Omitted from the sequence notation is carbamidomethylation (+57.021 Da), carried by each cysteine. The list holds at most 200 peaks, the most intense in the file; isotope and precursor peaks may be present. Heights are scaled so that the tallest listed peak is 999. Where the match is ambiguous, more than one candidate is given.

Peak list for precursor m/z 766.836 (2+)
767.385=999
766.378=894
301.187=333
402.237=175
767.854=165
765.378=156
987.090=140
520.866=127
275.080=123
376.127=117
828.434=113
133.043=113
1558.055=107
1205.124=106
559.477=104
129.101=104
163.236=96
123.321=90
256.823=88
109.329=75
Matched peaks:
129.101,y1-H2O
133.043,a1
275.080,b2
301.187,y3
376.127,b3
402.237,y4
Proposed peptide: CNTGSEGPEAQTPGK
Assignment confidence: strong, 90%
Next best: none found
Elemental formula: C60H97N19O26S | Calculated monoisotopic mass: 1531.6573 Da | Intensity explained: 23% | Bonds covered: 4 of 14 | Protein match: Membrane-associated phosphatidylinositol transfer protein 1 (Pitpnm1, O35954) | Protein's organism: Mus musculus

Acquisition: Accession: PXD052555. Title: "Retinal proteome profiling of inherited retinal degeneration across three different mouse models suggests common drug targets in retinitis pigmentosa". Species: Mus musculus. The sample: material: retina; genotype: wild type; health: healthy; time: postnatal day 38; setting: dark rearing to postnatal day 28, then cyclic light rearing for 9 days; sex: female. The proteins had been digested by trypsin. Acquisition: HCD on Q Exactive.